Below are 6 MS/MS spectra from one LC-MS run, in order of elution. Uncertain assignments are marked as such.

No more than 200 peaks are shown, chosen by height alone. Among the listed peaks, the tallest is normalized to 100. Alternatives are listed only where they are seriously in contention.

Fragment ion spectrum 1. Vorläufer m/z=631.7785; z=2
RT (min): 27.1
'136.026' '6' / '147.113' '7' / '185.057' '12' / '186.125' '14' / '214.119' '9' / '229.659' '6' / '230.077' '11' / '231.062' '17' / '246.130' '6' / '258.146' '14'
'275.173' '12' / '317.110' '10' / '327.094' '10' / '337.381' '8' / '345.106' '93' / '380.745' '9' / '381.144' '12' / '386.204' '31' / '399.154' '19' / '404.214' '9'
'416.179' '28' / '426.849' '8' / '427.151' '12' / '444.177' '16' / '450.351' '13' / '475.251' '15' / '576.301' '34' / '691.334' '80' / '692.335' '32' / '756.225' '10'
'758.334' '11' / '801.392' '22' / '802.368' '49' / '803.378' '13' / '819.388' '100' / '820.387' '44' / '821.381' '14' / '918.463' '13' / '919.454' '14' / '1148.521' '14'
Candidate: N(+0.98)DNVQDTAEQK [probable, 85%] / NDN(+0.98)VQDTAEQK [outside chance, 15%]
The site of the modification is ambiguous.
Matched intensity: 78% | From protein: Tumor necrosis factor receptor superfamily member 6 (FAS, P25445)
Assignments, taking the likeliest candidate:
147.113: y1
186.125: internal NV-CO
214.119: internal NV
230.077: internal DN
231.062: b2
258.146: y2-NH3
275.173: y2
317.110: a3
327.094: b3-H2O
345.106: b3
386.204: y3-H2O
404.214: y3
416.179: a4
427.151: b4-NH3
444.177: b4
475.251: y4
576.301: y5
691.334: y6
692.335: y6+i
802.368: y7-NH3
803.378: y7-NH3+i
819.388: y7
820.387: y7+i
918.463: y8

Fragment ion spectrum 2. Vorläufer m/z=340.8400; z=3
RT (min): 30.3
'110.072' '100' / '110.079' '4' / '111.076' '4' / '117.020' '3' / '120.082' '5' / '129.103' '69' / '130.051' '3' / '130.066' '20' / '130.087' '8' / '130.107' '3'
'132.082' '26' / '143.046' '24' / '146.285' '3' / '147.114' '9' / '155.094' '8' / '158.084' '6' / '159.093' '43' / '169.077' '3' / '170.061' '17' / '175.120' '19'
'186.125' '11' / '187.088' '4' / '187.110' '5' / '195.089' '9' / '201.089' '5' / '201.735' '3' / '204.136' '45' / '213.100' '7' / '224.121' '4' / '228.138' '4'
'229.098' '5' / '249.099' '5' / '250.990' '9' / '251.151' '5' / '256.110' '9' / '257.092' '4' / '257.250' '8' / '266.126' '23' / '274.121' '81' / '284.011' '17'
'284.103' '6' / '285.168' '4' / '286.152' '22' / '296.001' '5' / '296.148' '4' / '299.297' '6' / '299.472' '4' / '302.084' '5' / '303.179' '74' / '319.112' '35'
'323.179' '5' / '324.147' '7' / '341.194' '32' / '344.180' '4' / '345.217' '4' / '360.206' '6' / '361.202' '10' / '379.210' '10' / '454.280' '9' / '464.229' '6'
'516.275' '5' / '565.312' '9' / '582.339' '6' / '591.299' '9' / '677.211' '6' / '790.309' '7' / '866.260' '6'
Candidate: N(+0.98)WHQLHGK [probable, 95%]
Matched intensity: 45% | From protein: Tumor necrosis factor receptor superfamily member 6 (FAS, P25445)
Assignments:
110.072: Imm-H
111.076: Imm-H+i
129.103: y1-H2O
130.087: y1-NH3
147.114: y1
159.093: Imm-W
186.125: y2-H2O
187.110: y2-NH3
204.136: y2
274.121: a2
284.103: b2-H2O
360.206: y6^2
379.210: internal HQL
454.280: y4
516.275: internal HQLH
565.312: y5-NH3
582.339: y5

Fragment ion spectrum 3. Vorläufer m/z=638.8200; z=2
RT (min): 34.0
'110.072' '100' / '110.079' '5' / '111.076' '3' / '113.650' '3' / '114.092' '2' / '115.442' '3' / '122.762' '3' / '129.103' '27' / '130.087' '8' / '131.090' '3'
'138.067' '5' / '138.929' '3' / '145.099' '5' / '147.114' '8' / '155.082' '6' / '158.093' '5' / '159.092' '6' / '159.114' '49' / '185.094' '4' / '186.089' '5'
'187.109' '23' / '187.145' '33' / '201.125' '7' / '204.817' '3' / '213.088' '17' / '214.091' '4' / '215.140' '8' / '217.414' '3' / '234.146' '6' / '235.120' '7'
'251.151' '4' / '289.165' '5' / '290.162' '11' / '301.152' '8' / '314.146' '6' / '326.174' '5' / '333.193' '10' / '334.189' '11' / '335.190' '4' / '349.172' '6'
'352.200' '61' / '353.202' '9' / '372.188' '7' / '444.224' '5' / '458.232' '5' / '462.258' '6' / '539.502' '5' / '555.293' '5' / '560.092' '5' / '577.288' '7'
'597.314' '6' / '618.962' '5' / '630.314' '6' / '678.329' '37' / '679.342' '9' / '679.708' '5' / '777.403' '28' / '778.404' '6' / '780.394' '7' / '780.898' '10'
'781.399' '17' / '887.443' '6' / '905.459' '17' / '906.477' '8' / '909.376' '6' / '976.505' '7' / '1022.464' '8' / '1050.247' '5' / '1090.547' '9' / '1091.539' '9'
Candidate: SVNAQVTDIN(+0.98)SK [probable, 90%]
Matched intensity: 37% | From protein: Tumor necrosis factor receptor superfamily member 6 (FAS, P25445)
Assignments:
129.103: y1-H2O
130.087: y1-NH3
147.114: y1
159.114: a2
187.109: b2
234.146: y2
301.152: b3
314.146: internal NAQ
349.172: y3
372.188: b4
444.224: y8-H2O^2
462.258: y4
577.288: y5
630.314: prec-NH3^2
678.329: y6
777.403: y7
778.404: y7+i
887.443: y8-H2O
905.459: y8
976.505: y9
1090.547: y10

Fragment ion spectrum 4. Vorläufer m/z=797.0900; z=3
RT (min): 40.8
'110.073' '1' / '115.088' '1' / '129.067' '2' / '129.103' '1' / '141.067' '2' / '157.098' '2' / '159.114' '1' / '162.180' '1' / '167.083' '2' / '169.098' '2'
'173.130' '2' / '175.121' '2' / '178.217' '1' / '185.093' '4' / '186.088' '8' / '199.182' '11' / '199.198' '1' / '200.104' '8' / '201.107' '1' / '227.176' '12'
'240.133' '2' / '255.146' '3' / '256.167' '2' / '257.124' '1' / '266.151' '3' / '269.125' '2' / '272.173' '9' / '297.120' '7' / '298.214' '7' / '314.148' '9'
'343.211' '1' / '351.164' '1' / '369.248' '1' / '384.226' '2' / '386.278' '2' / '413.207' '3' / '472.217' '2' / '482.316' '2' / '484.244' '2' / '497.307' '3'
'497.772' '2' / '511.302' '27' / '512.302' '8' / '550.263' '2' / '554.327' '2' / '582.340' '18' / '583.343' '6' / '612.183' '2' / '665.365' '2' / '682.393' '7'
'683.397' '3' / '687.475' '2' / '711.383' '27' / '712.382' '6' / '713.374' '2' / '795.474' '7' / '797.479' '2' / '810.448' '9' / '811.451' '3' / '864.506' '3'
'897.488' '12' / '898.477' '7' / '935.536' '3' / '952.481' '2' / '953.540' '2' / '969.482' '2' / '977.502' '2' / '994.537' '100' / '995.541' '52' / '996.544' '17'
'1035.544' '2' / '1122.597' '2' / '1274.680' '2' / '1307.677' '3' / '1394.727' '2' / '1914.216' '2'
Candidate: ILAAQGQLSAQ(+0.98)GGAQPSVEAPAAPR [uncertain, 55%] / ILAAQGQLSAQGGAQPSVEAPAAPR selected as M+1 [uncertain, 40%]
Deamidation and a 13C precursor both add about 1 Da.
From protein: Mitochondrial glutamate carrier 1 (SLC25A22, Q9H936)
Assignments, taking the likeliest candidate:
129.067: internal GA
157.098: internal PS-CO
167.083: internal PS-H2O
169.098: internal AP
175.121: y1
185.093: internal PS
186.088: internal QG
199.182: a2
200.104: internal AQ
201.107: internal AQ+i
227.176: b2
255.146: y2-NH3
256.167: internal LAA
257.124: internal AQG
272.173: y2
298.214: b3
314.148: internal QGQ
343.211: y3
369.248: b4
384.226: internal LAAQ
413.207: internal PSVE
484.244: internal PSVEA
497.307: b5
497.772: y10^2
511.302: y5
512.302: y5+i
554.327: b6
582.340: y6
583.343: y6+i
665.365: b7-NH3
682.393: b7
683.397: b7+i
711.383: y7
712.382: y7+i
795.474: b8
810.448: y8
811.451: y8+i
864.506: b9-H2O
897.488: y9
935.536: b10-H2O
953.540: b10
977.502: y10-NH3
994.537: y10
995.541: y10+i
996.544: y10+2i
1122.597: y11
1307.677: y14

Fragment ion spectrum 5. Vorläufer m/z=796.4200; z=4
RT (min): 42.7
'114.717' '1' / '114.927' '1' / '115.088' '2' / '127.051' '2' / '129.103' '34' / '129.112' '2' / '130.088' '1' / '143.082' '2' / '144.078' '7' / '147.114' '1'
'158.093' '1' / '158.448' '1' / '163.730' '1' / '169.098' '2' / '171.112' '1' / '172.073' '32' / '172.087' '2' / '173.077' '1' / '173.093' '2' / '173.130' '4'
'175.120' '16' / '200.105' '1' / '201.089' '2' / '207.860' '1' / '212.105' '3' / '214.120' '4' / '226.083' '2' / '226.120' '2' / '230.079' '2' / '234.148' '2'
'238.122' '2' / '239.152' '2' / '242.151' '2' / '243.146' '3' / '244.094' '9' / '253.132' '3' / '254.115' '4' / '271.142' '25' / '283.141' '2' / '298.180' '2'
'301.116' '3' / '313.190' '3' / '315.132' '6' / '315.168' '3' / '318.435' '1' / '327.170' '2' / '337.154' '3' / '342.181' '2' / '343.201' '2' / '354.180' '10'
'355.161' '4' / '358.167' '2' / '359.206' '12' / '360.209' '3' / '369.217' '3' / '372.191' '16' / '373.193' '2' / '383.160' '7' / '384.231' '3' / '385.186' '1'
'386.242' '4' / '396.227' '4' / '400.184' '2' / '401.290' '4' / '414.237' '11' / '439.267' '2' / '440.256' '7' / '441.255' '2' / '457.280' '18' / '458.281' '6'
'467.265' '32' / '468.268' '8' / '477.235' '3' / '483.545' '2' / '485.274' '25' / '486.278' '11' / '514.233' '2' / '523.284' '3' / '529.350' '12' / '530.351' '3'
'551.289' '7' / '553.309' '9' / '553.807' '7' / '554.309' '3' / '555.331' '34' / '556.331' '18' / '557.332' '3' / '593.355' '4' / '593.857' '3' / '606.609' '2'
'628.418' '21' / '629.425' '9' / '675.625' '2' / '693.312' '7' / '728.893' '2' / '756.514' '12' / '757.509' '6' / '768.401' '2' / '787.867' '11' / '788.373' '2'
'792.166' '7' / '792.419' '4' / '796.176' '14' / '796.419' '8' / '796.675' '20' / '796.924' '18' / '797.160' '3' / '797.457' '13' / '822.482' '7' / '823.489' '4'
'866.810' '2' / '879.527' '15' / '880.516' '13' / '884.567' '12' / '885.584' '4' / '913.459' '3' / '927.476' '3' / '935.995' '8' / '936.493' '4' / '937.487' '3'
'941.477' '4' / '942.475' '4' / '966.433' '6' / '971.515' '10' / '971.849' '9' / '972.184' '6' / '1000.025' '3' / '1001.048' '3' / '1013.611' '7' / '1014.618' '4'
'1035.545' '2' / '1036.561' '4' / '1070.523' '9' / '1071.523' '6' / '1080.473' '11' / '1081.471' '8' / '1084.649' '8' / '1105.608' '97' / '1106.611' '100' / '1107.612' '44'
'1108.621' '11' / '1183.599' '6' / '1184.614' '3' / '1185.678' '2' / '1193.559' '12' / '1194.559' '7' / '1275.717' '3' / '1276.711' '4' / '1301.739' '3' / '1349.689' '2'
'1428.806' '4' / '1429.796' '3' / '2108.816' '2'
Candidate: NGVNEAKIDEIKNDNVQDTAEQKVQLLR selected as M+1 [probable, 90%]
Matched intensity: 23% | From protein: Tumor necrosis factor receptor superfamily member 6 (FAS, P25445)
Assignments:
144.078: a2
158.093: y1-NH3
172.073: b2
173.077: b2+i
175.120: y1
243.146: a3
253.132: b3-H2O
254.115: b3-NH3
271.142: b3
315.132: internal NEA
342.181: internal NVQ
385.186: b4
400.184: internal GVNE
401.290: y3
514.233: b5
529.350: y4
530.351: y4+i
593.355: y10^2
593.857: y10^2+i
628.418: y5
629.425: y5+i
756.514: y6
796.176: prec^4
884.567: y7
927.476: y16-NH3^2
935.995: y16^2
936.493: y16^2+i
941.477: b9
942.475: b9+i
1000.025: y17^2
1013.611: y8
1014.618: y8+i
1070.523: b10
1071.523: b10+i
1084.649: y9
1183.599: b11
1185.678: y10
1428.806: y12
Likely also present: AAATGLPEGPAVPVPSR, charge 2, m/z 795.44; its peaks: b2 143.082, b3 214.120, b4 315.168, y3 359.206, b5 372.191, b6 485.274, y5 555.331, y11 1105.608, y13 1275.717

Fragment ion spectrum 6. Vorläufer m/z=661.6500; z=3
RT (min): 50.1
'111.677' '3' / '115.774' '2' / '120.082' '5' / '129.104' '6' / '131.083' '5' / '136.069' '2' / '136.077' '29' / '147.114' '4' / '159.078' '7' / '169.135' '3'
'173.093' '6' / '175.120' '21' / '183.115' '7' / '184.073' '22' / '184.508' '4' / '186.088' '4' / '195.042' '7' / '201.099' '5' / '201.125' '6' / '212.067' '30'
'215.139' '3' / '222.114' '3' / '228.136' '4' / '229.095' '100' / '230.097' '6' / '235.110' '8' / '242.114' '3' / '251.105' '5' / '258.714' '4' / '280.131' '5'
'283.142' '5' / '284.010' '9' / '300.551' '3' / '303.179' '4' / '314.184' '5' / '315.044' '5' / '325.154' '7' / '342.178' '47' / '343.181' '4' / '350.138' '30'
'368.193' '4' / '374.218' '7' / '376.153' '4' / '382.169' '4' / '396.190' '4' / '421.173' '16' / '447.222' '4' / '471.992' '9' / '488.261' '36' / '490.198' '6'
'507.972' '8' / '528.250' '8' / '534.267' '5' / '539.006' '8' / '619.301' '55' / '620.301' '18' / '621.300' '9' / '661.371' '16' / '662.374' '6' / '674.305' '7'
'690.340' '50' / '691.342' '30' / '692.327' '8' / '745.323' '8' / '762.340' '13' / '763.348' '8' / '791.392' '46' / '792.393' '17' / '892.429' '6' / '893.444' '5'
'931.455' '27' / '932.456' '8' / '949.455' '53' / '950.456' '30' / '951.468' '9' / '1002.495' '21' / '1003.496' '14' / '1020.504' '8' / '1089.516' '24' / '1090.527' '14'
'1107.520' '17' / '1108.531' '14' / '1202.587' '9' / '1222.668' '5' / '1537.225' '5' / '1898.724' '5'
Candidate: NNIADYALSAGTTAMNAQR selected as M+1 [probable, 90%]
Matched intensity: 80% | From protein: Midasin (MDN1, Q9NU22)
Assignments:
131.083: internal SA-CO
136.077: Imm-Y
159.078: internal SA
173.093: internal TA
175.120: y1
183.115: internal LS-H2O
186.088: internal NA
201.099: a2
201.125: internal LS
212.067: b2-NH3
228.136: internal NI
229.095: b2
230.097: b2+i
235.110: internal YA
303.179: y2
314.184: a3
325.154: b3-NH3
342.178: b3
343.181: b3+i
350.138: internal ADY
374.218: y3
396.190: y7^2
421.173: internal ADYA
488.261: y4
528.250: b5
619.301: y5
620.301: y5+i
621.300: y5+2i
690.340: y6
691.342: y6+i
745.323: b7-NH3
762.340: b7
763.348: b7+i
791.392: y7
792.393: y7+i
892.429: y8
931.455: y9-H2O
932.456: y9-H2O+i
949.455: y9
950.456: y9+i
1002.495: y10-H2O
1003.496: y10-H2O+i
1020.504: y10
1089.516: y11-H2O
1090.527: y11-H2O+i
1107.520: y11
1108.531: y11+i
1202.587: y12-H2O

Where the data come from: Species: Homo sapiens. Enzyme: trypsin. The peptide ions were fragmented by HCD.